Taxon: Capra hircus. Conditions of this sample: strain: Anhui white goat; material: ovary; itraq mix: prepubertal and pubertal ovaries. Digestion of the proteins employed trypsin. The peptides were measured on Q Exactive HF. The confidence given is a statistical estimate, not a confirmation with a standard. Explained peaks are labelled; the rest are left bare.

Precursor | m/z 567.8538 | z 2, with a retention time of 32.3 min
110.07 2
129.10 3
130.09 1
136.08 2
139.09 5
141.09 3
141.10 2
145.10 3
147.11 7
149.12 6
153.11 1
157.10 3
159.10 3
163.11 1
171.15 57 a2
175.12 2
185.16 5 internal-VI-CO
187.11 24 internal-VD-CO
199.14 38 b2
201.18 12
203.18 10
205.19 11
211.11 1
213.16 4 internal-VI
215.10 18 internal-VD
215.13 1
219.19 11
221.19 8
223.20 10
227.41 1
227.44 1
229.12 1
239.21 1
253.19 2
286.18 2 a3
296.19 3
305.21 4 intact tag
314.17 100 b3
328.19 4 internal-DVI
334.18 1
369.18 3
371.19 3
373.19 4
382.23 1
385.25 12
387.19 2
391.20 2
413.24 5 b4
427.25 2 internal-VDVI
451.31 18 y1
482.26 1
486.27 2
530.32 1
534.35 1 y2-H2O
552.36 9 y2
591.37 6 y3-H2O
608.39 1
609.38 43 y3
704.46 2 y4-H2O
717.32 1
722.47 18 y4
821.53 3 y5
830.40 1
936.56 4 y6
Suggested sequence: VVDVIGTK[iTRAQ8plex] [99%]
Molecular formula: C44[13C]7H91N12[15N]O15
Monoisotopic mass: 1133.6963 Da
Precursor mass error: -2.8 ppm
Precursor neutral mass: 1133.693 Da